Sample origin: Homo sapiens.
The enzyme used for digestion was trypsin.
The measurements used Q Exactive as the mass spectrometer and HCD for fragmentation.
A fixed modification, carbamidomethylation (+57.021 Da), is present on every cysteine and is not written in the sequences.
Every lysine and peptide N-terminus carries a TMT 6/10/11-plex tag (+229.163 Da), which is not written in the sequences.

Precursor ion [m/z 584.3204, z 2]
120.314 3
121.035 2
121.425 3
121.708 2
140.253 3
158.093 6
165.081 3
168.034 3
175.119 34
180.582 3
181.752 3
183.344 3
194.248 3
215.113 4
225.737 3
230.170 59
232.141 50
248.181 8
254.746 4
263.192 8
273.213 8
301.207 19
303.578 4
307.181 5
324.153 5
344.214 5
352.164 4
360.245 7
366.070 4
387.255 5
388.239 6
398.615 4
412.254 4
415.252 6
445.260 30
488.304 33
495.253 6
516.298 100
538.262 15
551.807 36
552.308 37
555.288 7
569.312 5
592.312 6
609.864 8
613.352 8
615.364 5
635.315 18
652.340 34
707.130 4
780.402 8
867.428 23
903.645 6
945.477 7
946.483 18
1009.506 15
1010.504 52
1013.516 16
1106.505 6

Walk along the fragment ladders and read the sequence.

The 2+ precursor at m/z 584.3204 corresponds to a neutral mass of 1166.626 Da.

y series, C-terminal end first, starting from the mass of water plus a proton (19.018):
y1 175.119: +156.101 = R
y2 232.141: +57.022 = G
y(n) 555.288: +323.147 = tentatively H + W, order unknown
y(n) 652.340: +97.052 = P
y(n) 780.402: +128.062 = tentatively Q, or A + G, order unknown
y(n) 867.428: +87.026 = S
Spacing between the final y ion and MH+: 300.21 = A with the terminal +229.16

In the b series, reading runs from the N-terminus and begins at a proton (1.007):
b1 301.207: +300.200 = A with the terminal +229.16
b2 388.239: +87.032 = S
b3 445.260: +57.021 = G
b4 516.298: +71.038 = A
b5 613.352: +97.054 = P

These steps get as far as ASGAP[323.147 Da]GR, leaving the gaps open.

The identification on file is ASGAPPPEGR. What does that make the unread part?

323.147: PPE, 323.148 by calculation
Calculated mass 1166.625 Da; observed 1166.626 Da.

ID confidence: 0.99
Labelled peaks:
b4 516.298
intact tag 230.170
y2 232.141
y1 175.119
y6 652.340
a4 488.304
b3 445.260
y9 867.428
b1 301.207
y6-NH3 635.315
y5-NH3 538.262
b5 613.352
a1 273.213
y8 780.402
a2 360.245
y5 555.288
y1-NH3 158.093
b2 388.239
int PPE 324.153
y2-NH3 215.113